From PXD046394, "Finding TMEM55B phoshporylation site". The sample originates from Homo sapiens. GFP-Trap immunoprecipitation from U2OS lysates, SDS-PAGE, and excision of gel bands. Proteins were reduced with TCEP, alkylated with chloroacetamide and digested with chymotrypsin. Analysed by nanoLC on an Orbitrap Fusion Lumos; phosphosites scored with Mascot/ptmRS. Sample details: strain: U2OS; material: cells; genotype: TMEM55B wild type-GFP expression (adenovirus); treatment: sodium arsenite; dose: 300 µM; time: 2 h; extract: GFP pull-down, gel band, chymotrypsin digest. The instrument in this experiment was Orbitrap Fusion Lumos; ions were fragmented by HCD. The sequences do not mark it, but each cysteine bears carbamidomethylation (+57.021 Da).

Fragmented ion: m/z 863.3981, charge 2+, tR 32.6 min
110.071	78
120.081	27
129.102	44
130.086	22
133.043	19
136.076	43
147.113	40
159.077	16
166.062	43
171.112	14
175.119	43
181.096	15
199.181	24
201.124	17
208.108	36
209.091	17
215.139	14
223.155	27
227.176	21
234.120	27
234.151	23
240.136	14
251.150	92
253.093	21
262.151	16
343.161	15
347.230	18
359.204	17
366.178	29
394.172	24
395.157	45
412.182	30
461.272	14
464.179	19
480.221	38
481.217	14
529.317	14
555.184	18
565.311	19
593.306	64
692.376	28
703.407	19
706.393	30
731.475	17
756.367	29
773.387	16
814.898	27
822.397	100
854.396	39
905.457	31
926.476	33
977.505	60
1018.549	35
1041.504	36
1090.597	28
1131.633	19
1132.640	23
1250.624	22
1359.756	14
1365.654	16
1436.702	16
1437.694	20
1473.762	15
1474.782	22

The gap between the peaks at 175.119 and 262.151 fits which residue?
A residue mass of 87.032, that of serine (S), matches the observed gap of 87.032.

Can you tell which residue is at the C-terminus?
R (arginine).

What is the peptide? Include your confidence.
QPADCLDGLYALM(+15.99)SR, firm

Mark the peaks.
593.306 → y5
977.505 → y9-CH4SO
395.157 → b4-NH3
175.119 → y1
136.076 → Imm-Y
854.396 → parent-H2O(2+)
1041.504 → y9
208.108 → b2-H2O
926.476 → y8
412.182 → b4
756.367 → y6
692.376 → y6-CH4SO
394.172 → b4-H2O
1250.624 → y11-CH4SO
133.043 → Imm-C(cam)
555.184 → b5-NH3
209.091 → b2-NH3
262.151 → y2
1365.654 → y12-CH4SO
Probable co-eluting peptide: LHDNLIISDLENTVK, charge 2, m/z 862.46; its peaks: y1 147.113, b2 251.150, y3 347.230, b3 366.178, y4 461.272, b4 480.221, y8 905.457